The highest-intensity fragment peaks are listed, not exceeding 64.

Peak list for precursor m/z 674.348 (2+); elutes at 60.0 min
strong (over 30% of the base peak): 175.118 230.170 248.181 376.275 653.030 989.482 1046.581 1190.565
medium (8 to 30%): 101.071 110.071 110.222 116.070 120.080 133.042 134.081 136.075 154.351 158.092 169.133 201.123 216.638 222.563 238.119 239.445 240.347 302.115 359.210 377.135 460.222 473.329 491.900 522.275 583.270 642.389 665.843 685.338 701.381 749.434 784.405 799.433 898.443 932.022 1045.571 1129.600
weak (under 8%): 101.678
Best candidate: (tmt)-EYYVNQFR (prob. 0.99)
Chemical formula: C60[13C]4H91N14[15N]O17
Theoretical neutral mass: 1346.6822 Da
Cleavages seen: 6 of 7
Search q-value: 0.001
Protein's organism: Felis catus
Precursor neutral mass: 1346.681 Da
Order taken from the database: Q6-F7
Ions assigned:
  230.170 tag ion
  175.118 y1+
  989.482 y7+
  784.405 b4+
  898.443 b5+
  685.338 b3+
  522.275 b2+
  158.092 y1-NH3+
  359.210 b1+
  136.075 imm Y
  101.071 imm Q
  120.080 imm F

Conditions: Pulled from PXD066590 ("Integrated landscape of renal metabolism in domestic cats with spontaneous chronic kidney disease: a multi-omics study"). The sample material stems from Felis catus. The study profiles metabolic reprogramming in the kidneys of domestic cats with spontaneous chronic kidney disease, comparing healthy controls, early-stage (IRIS 1/2) and late-stage (IRIS 3/4) CKD. Renal cortex and medulla proteomes were measured with TMT 6-plex multiplexing, with pooled reference channels in every set, alongside serum metabolomics and tissue RNA-seq. The sample: material: kidney cortex. Enzyme used for proteolysis: trypsin. MS instrument: Orbitrap Fusion Lumos.